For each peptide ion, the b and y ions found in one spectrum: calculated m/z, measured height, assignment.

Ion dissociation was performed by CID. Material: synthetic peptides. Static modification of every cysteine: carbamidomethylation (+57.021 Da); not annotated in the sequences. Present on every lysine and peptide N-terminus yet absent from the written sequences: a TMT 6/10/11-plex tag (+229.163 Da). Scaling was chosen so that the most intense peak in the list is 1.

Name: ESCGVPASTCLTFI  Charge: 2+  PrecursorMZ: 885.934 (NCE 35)
279.170: 0.01 [y2]
359.213: 0.01 [b1]
380.218: 0.02 [y3]
493.302: 0.01 [y4]
606.275: 0.01 [b3]
653.333: 0.02 [y5]
754.380: 0.03 [y6]
762.365: 1.00 [b5]
841.412: 0.05 [y7]
859.418: 0.02 [b6]
930.455: 0.08 [b7]
1009.502: 0.64 [y9]
1017.487: 0.04 [b8]
1118.535: 0.04 [b9]
1278.566: 0.04 [b10]
1391.650: 0.03 [b11]
1412.655: 0.01 [y13]
1492.697: 0.03 [b12]

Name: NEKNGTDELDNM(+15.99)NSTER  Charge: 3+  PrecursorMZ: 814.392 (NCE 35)
473.256: 0.03 [b2]
551.816: 0.06 [b6^2+]
609.330: 0.61 [b7^2+]
673.851: 0.09 [b8^2+]
730.393: 0.09 [b9^2+]
787.907: 1.00 [b10^2+]
844.928: 0.06 [b11^2+]
867.362: 0.15 [y7]
918.446: 0.03 [b12^2+]
1102.626: 0.06 [b6]
1134.029: 0.09 [b16^2+]
1224.516: 0.09 [y10]

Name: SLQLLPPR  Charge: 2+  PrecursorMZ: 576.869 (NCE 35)
175.119: 0.07 [y1]
272.172: 0.03 [y2]
317.202: 0.15 [b1]
369.224: 0.38 [y3]
430.286: 0.10 [b2]
482.309: 0.12 [y4]
558.345: 0.33 [b3]
595.393: 0.11 [y5]
671.429: 0.69 [b4]
723.451: 0.13 [y6]
784.513: 1.00 [b5]
836.535: 0.15 [y7]
881.566: 0.03 [b6]
978.619: 0.03 [b7]

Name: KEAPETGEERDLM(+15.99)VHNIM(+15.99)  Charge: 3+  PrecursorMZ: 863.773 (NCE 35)
358.739: 0.06 [b2^2+]
393.180: 0.06 [y3]
394.258: 0.06 [b3^2+]
507.305: 0.06 [b5^2+]
530.239: 0.19 [y4]
587.428: 0.06 [b1]
629.308: 0.06 [y5]
645.302: 0.06 [y10^2+]
650.861: 0.12 [b8^2+]
715.382: 0.12 [b9^2+]
716.471: 0.19 [b2]
738.334: 0.06 [y12^2+]
787.508: 1.00 [b3]
788.858: 0.25 [y13^2+]
793.433: 0.25 [b10^2+]
850.946: 0.31 [b11^2+]
889.427: 0.06 [y7]
907.488: 0.25 [b12^2+]
937.425: 0.06 [y16^2+]
981.006: 0.56 [b13^2+]
1013.603: 0.12 [b5]
1030.540: 0.88 [b14^2+]
1099.070: 0.75 [b15^2+]
1156.091: 0.25 [b16^2+]
1212.633: 0.06 [b17^2+]
1300.715: 0.12 [b8]

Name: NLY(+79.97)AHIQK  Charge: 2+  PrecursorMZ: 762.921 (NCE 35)
344.213: 0.14 [b1]
376.276: 0.29 [y1]
377.742: 0.03 [y4^2+]
454.715: 0.01 [b5^2+]
457.297: 0.11 [b2]
504.334: 0.34 [y2]
575.286: 0.02 [b7^2+]
591.318: 0.03 [y7^2+]
617.418: 0.21 [y3]
700.327: 0.54 [b3]
754.477: 1.00 [y4]
771.364: 0.04 [b4]
825.514: 0.18 [y5]
908.423: 0.22 [b5]
1021.507: 0.35 [b6]
1068.544: 0.11 [y6]
1149.566: 0.23 [b7]
1181.628: 0.15 [y7]

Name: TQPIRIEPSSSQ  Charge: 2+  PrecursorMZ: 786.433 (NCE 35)
234.108: 0.02 [y2]
321.140: 0.04 [y3]
331.218: 0.19 [b1]
408.173: 0.02 [y4]
452.230: 0.02 [y8^2+]
459.276: 0.37 [b2]
469.803: 0.03 [b6^2+]
505.225: 0.42 [y5]
534.324: 0.85 [b7^2+]
556.329: 0.03 [b3]
557.299: 0.01 [y10^2+]
582.851: 0.07 [b8^2+]
621.328: 0.03 [y11^2+]
626.367: 0.18 [b9^2+]
634.268: 0.04 [y6]
669.413: 0.31 [b4]
713.399: 1.00 [b11^2+]
747.352: 0.06 [y7]
825.514: 0.10 [b5]
903.453: 0.10 [y8]
938.598: 0.08 [b6]
1016.537: 0.03 [y9]
1067.641: 0.73 [b7]
1113.590: 0.59 [y10]
1241.648: 0.10 [y11]
1251.726: 0.03 [b9]
1338.758: 0.03 [b10]
1425.790: 0.04 [b11]

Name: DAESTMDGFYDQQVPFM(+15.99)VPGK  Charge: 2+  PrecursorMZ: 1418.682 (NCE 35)
416.234: 0.01 [b2]
433.297: 0.01 [y2]
530.350: 0.70 [y3]
545.277: 0.08 [b3]
629.418: 0.10 [y4]
632.309: 0.03 [b4]
733.357: 0.05 [b5]
776.454: 0.04 [y5]
864.397: 0.06 [b6]
923.522: 0.02 [y6]
929.474: 0.01 [y14^2+]
979.424: 1.00 [b7]
1020.575: 0.98 [y7]
1036.445: 0.06 [b8]
1119.643: 0.11 [y8]
1183.514: 0.18 [b9]
1246.587: 0.01 [y20^2+]
1247.702: 0.05 [y9]
1346.577: 0.10 [b10]
1375.760: 0.21 [y10]
1461.604: 0.55 [b11]
1490.787: 0.05 [y11]
1589.663: 0.10 [b12]
1653.851: 0.06 [y12]
1717.721: 0.29 [b13]
1800.919: 0.03 [y13]
1816.790: 0.94 [b14]
1857.941: 0.29 [y14]
1972.968: 0.02 [y15]

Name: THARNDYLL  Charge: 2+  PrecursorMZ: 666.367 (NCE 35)
245.186: 0.01 [y2]
331.218: 0.05 [b1]
348.211: 0.04 [b4^2+]
397.214: 0.02 [y6^2+]
405.233: 0.07 [b5^2+]
462.746: 1.00 [b6^2+]
468.277: 0.06 [b2]
501.262: 0.02 [y8^2+]
523.276: 0.06 [y4]
539.314: 0.03 [b3]
544.278: 0.35 [b7^2+]
600.820: 0.93 [b8^2+]
637.319: 0.02 [y5]
695.415: 0.03 [b4]
793.420: 0.03 [y6]
864.457: 0.05 [y7]
924.485: 0.03 [b6]
1001.516: 0.10 [y8]
1087.548: 0.04 [b7]